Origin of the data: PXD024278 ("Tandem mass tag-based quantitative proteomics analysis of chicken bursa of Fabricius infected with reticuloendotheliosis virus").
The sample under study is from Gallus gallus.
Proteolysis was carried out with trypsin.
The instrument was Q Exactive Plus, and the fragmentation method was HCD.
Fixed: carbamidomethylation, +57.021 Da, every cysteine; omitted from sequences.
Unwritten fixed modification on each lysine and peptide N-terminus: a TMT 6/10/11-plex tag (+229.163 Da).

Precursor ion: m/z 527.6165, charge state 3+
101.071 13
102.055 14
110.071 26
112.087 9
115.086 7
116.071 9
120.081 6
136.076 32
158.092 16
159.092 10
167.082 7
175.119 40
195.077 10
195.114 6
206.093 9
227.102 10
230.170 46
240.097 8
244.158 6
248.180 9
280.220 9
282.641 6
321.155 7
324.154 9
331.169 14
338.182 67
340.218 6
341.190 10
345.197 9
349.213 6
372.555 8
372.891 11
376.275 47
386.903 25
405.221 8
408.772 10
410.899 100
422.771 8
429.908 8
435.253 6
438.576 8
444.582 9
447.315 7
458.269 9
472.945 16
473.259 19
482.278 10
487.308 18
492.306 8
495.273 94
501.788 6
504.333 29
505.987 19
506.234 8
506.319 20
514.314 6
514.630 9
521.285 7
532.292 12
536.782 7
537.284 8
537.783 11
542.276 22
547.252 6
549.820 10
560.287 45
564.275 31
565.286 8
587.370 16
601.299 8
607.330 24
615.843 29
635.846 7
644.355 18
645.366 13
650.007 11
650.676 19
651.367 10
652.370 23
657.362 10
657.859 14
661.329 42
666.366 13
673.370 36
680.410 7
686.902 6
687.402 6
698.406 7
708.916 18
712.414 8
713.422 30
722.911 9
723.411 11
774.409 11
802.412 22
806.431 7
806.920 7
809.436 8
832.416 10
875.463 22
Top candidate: DQSLEQM[Oxidation]QK
Match confidence: 99%
Not ruled out: none close
Modifications: oxidation on M7 | Molecular formula: C60[13C]8H115N15[15N]2O23S | Calculated mass: 1579.8282 Da | Cleavages seen: 8 of 8 | Observed mass: 1579.828 Da
Fragment annotation: y1 at 376.275, whole tag at 230.170, b3 at 560.287, b4 at 673.370, y2 at 504.333, b3-H2O at 542.276, b5 at 802.412, b2 at 473.259, y2-NH3 at 487.308, y3-CH4SO at 587.370, immonium E at 102.055, immonium Q at 101.071, a3 at 532.292, y6 3+ at 341.190, y3 at 651.367, b1 at 345.197, y2-NH3 2+ at 244.158
Probably mixed in: KAGERDDTIPPEYR [z=4] - y1 at 175.119, y2 at 338.182, y4 at 564.275, y5 at 661.329, y6 at 774.409, y7 at 875.463